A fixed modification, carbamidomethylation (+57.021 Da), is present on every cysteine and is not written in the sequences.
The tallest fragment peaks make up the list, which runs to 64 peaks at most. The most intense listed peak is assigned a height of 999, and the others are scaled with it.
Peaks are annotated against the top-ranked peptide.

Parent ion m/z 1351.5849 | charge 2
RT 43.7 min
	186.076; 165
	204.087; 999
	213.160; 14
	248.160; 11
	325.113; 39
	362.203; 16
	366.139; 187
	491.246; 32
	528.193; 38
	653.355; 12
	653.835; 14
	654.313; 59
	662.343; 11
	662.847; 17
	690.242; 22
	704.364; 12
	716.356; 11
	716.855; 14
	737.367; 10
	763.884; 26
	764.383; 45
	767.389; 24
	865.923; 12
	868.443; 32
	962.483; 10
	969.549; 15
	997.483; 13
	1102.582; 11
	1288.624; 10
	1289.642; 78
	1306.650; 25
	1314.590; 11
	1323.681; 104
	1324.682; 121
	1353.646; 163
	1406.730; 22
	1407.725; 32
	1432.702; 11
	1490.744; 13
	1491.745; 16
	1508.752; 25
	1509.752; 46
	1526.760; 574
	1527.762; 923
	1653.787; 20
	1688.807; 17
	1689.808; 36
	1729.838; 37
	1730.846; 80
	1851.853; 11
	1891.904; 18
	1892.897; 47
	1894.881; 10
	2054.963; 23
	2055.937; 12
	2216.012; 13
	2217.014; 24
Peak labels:
y2: 248.160
y3: 362.203
y4: 491.246
y5: 654.313
y6: 767.389
y7: 868.443
y8: 997.483
b2: 213.160
b8: 962.483
b6-NH3: 653.355
oxonium HexNAc-H2O: 186.076
oxonium HexNAc: 204.087
oxonium HexHexNAc: 366.139
oxonium Hex2HexNAc: 528.193
Y0++: 662.343
Y1++: 763.884
Y0: 1323.681
Y1: 1526.760
Y2: 1729.838
Y3: 1891.904
Y5: 2216.012
Y0++ isotope: 662.847
Y1++ isotope: 764.383
Y0 isotope: 1324.682
Y1 isotope: 1527.762
Y5 isotope: 2217.014
Peptide: IVN[Glycan:HexNAc2Hex6]ETLYENTK
ID confidence: probable, 90%
Modifications: an N-glycan of composition HexNAc2Hex6 on N3; Chemical formula: C110H180N16O61; Matched intensity: 80%; Bonds covered: 8 of 10; Source protein: Tetraspanin-8 (TSPAN8, P19075); Residues: 116-126; Organism: Homo sapiens; Stretches of unproven order: I1-V2, T10-K11

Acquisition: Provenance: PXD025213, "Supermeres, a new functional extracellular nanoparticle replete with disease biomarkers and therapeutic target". Taxonomy: Homo sapiens. Protease for the digest: trypsin. Fragmentation was carried out by HCD, with Q Exactive Plus as the instrument.